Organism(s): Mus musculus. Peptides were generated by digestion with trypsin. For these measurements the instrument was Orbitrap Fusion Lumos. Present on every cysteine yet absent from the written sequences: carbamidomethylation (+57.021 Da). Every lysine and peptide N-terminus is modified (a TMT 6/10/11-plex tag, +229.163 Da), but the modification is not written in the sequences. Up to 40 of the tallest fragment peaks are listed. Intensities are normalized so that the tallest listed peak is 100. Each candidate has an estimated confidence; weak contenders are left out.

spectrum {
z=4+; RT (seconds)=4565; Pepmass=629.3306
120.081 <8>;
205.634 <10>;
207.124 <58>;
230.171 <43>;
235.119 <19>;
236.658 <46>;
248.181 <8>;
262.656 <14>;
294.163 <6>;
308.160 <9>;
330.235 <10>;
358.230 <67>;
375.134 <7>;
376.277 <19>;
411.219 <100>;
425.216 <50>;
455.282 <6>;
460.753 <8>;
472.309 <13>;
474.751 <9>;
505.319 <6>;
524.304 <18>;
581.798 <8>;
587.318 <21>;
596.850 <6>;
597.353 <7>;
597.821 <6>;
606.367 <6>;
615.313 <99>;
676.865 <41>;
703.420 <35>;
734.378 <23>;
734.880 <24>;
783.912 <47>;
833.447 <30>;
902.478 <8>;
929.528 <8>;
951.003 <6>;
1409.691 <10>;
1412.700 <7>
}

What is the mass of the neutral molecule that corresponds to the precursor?
The neutral mass is 2513.293 Da, from (m/z − 1.00728) × 4.

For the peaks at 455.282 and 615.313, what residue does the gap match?
The separation is 160.031, consistent with cysteine (C) with carbamidomethylation at residue mass 160.031.

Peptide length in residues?
The peptide has 17 residues.

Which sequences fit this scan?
{"QPCPHVVDCFVSRPTEK": "99%"}

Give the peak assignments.
120.081,Imm-F
207.124,PH-CO internal
230.171,tag ion
235.119,PH internal
330.235,a1
358.230,b1
375.134,VDC internal
376.277,y1
425.216,b5(2+)
455.282,b2
474.751,b6(2+)
505.319,y2
581.798,b8(2+)
587.318,a3
596.850,y8(2+)
597.353,y8(2+) iso1
606.367,y3
615.313,b3
676.865,y9(2+)
703.420,y4
734.378,y10(2+)
734.880,y10(2+) iso1
783.912,y11(2+)
833.447,y12(2+)
929.528,y6-NH3

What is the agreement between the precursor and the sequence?
The m/z calculates to 629.3304, so the error is +0.3 ppm.

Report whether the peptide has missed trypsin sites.
Count: 0.